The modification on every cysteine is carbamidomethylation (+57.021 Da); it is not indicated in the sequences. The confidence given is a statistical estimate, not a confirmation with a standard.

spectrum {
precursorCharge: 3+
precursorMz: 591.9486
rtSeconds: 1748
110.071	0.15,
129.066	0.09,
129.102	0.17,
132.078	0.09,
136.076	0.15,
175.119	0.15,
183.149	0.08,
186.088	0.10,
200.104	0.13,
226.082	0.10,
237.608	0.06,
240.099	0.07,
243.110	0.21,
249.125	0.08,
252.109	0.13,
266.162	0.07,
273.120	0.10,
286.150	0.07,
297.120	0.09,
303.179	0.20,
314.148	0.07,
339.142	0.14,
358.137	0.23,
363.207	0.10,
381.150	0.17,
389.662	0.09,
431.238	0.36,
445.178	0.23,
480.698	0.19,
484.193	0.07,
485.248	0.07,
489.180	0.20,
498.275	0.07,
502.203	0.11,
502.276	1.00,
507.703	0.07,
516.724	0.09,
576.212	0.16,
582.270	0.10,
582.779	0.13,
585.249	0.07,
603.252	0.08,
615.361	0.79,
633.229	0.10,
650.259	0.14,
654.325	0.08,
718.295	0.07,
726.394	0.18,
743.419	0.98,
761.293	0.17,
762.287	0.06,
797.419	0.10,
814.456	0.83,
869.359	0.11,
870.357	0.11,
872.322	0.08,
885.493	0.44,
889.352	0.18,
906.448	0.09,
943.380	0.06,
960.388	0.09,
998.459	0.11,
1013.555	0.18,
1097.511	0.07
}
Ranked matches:
- NQDMSGQQAAQLAQQR [99%]
Modifications: none; Monoisotopic mass: 1772.8224 Da; Species: Homo sapiens; Residues the ladder does not order: N1-Q2
Ion assignments: 175.119: y1 +R, 303.179: y2 +Q, 431.238: y3 +Q, 502.276: y4 +A, 615.361: y5 +L, 743.419: y6 +Q, 814.456: y7 +A, 885.493: y8 +A, 1013.555: y9 +Q, 243.110: b2 +NQ, 358.137: b3 +D, 489.180: b4 +M, 576.212: b5 +S, 633.229: b6 +G, 761.293: b7 +Q, 889.352: b8 +Q, 960.388: b9 +A, 286.150: y2-NH3, 485.248: y4-NH3, 726.394: y6-NH3, 226.082: b2-NH3, 872.322: b8-NH3, 186.088: GQ internal, 200.104: QA internal, 273.120: SGQ internal, 314.148: GQQ internal

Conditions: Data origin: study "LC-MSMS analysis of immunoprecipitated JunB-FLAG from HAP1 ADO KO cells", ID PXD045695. Taxon: Homo sapiens. Conditions of this sample: strain: HAP1; material: cells; genotype: ADO knockout, transfected with JUNB-FLAG plasmid; health: chronic myelogenous leukemia derived cell line; treatment: non-targeting control siRNA; dose: 25 nM siRNA; medium: IMDM; extract: JUNB-FLAG immunoprecipitation (Flag-Trap), Arg-C digest. Instrument used: Orbitrap Eclipse. Fragmentation used: HCD.